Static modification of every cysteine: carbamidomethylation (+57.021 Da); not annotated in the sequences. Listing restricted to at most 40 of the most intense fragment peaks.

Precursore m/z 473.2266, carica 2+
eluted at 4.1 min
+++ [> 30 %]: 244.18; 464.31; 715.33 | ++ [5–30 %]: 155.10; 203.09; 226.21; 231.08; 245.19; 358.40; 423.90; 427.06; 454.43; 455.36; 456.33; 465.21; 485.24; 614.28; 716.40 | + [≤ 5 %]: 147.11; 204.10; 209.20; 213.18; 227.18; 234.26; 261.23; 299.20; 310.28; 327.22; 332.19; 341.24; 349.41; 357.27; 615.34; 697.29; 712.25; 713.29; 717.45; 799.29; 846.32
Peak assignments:
147.11: y1
485.24: y5
614.28: y6
715.33: y7
358.40: y7^2
846.32: y8
423.90: y8^2
231.08: b2
332.19: b3
712.25: b7
799.29: b8
697.29: y7-H2O
203.09: a2
464.31: prec-H2O^2
615.34: y6+i
713.29: b7+i
716.40: y7+i
Peptide call: VMTEGGHSK - firm, 99%
Modified residues: none
Intensity explained: 58%
Cleavages seen: 6 of 8
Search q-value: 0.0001

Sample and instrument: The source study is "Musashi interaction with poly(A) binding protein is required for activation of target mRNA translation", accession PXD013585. The sample material stems from Xenopus laevis. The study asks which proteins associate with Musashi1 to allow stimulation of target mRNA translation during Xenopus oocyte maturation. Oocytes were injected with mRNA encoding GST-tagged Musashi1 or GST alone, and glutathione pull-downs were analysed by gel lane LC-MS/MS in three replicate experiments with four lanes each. Sample conditions: material: oocytes; extract: glutathione pull-down, in-gel tryptic digest. The protease used was trypsin. Spectra from LTQ Orbitrap Velos. Expect fragment mass errors of up to 0.5 m/z.